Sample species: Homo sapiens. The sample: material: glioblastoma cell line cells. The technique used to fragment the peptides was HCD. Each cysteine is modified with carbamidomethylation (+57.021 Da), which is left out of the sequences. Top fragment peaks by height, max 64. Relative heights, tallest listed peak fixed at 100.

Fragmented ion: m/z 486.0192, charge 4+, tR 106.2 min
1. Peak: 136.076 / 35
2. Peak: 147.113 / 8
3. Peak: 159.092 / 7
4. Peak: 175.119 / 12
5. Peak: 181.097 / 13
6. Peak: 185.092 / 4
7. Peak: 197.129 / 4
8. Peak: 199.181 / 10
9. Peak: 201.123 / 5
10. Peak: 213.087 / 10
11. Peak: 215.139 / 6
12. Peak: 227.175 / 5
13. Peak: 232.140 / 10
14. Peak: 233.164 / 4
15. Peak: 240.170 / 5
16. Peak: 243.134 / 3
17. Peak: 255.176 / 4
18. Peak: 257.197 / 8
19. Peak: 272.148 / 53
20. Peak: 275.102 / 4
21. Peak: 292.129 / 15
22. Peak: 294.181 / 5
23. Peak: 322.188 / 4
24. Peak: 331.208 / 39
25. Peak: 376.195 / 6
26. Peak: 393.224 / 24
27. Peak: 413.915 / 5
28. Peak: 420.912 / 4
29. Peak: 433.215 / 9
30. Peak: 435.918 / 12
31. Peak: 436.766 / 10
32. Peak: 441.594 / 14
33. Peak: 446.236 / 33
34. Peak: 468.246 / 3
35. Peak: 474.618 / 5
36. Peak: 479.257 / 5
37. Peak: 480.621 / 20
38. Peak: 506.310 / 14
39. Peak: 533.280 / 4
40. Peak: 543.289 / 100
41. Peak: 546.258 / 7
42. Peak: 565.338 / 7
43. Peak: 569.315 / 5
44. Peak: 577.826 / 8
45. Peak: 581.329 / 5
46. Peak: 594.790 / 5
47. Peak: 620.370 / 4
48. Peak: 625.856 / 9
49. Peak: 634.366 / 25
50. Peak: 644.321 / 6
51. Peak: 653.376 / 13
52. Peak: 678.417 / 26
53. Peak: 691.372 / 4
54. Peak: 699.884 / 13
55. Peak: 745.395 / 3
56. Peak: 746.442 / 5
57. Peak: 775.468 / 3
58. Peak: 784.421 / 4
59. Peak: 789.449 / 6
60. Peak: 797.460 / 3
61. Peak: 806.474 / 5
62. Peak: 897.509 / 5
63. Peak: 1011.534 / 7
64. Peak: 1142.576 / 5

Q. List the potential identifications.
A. KKPSLDDLKELMPDVGR
Reliability: 0.99
Also possible: n/a

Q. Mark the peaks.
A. y1 175.119, int. PS 185.092, int. SL 201.123, int. PD 213.087, int. EL-CO 215.139, y2 232.140, b2-NH3 240.170, int. EL 243.134, b2 257.197, y5++ 272.148, y3 331.208, y4 446.236, y5 543.289, b10-NH3++ 569.315, b10++ 577.826, b11-NH3++ 625.856, b11++ 634.366, b12-NH3++ 691.372, b12++ 699.884, b7 784.421, b8 897.509